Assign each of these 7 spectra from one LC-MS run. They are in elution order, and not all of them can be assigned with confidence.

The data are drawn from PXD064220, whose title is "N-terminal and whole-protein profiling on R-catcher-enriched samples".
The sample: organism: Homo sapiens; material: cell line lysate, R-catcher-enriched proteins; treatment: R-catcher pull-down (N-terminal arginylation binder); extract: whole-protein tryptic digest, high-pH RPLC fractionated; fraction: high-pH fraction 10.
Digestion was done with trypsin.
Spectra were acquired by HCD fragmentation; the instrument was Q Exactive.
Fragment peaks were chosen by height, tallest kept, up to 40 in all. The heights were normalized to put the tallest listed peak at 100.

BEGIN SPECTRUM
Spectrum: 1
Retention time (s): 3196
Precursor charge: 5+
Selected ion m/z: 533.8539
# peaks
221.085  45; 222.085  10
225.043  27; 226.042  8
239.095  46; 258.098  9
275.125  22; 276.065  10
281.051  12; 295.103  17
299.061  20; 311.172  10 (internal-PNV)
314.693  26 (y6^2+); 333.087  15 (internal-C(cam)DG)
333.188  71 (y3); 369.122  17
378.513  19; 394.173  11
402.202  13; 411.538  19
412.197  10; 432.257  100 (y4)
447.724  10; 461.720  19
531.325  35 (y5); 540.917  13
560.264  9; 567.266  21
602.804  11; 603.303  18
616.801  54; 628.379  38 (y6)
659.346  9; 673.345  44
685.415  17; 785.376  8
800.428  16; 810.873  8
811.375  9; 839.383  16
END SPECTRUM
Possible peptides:
- EAPRNM(ox)VHPNVIC(cam)DGC(cam)NGPVVGTR	55%

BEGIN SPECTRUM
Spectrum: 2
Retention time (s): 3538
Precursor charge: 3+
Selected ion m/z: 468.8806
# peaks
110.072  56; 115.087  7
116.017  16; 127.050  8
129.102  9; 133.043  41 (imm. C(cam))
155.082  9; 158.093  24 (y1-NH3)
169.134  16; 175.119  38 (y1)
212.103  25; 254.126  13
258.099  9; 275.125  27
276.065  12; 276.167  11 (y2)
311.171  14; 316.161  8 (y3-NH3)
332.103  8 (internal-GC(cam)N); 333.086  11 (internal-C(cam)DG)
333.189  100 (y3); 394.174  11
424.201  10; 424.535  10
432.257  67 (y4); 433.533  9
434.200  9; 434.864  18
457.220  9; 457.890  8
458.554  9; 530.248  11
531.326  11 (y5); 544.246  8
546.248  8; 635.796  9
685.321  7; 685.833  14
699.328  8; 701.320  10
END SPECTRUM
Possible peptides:
- IC(cam)DGC(cam)NGPVVGTR	80%

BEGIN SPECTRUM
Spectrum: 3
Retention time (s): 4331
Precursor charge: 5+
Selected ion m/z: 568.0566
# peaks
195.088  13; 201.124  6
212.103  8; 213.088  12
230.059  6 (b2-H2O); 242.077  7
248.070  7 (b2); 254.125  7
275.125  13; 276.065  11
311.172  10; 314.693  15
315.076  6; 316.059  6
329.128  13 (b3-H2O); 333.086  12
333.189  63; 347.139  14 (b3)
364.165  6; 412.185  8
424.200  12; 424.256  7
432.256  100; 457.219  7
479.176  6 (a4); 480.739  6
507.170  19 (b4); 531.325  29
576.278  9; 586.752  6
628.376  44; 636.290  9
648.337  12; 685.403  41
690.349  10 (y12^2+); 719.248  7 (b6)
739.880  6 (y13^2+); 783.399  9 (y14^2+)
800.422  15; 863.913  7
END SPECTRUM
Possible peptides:
- C(cam)SVC(cam)PDYDLC(cam)SVC(cam)EGKGLHRGHTK with an M+1 precursor	90%

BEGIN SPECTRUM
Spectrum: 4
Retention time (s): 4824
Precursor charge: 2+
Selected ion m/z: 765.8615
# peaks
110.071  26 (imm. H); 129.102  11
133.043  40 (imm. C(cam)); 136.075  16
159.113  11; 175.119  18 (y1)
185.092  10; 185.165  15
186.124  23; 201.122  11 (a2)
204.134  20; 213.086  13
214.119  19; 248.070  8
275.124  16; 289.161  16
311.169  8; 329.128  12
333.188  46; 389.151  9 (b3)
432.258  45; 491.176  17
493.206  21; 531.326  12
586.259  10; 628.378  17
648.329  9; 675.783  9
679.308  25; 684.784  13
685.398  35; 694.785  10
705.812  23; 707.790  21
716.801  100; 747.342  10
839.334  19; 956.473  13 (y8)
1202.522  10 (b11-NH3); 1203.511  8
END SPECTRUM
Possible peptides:
- DLC(cam)SVC(cam)EGKGLHR	55%

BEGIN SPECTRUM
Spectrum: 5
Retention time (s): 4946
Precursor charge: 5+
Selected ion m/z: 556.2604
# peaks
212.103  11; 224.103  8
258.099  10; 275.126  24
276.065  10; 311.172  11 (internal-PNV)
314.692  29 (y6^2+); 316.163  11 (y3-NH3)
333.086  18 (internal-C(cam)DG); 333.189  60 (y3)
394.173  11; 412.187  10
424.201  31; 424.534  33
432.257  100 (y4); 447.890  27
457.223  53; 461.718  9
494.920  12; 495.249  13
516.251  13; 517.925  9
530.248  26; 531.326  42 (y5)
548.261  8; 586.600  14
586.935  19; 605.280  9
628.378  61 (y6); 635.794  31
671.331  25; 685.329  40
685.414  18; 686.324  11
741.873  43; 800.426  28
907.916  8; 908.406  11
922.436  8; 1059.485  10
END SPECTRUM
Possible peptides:
- QEAPRNMVHPNVIC(cam)DGC(cam)NGPVVGTR	60%

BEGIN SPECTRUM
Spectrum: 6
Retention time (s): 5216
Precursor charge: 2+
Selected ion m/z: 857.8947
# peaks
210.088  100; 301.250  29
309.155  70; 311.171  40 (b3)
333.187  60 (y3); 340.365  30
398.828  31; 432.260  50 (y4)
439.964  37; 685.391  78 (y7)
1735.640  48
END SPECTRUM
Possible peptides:
- PNVIC(cam)DGC(cam)NGPVVGTR	50%

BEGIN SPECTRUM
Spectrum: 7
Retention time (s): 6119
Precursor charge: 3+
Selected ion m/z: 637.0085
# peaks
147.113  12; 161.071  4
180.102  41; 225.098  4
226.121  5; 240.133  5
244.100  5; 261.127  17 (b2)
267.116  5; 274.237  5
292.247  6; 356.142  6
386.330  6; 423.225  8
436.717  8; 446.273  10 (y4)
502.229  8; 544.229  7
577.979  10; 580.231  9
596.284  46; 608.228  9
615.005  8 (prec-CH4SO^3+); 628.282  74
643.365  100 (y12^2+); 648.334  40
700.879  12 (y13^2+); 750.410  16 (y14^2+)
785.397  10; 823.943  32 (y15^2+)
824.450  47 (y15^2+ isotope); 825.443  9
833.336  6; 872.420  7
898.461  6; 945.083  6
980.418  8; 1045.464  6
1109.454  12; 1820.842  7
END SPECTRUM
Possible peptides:
- IM(ox)FVDPSLTVRADITGR with an M+2 precursor	90%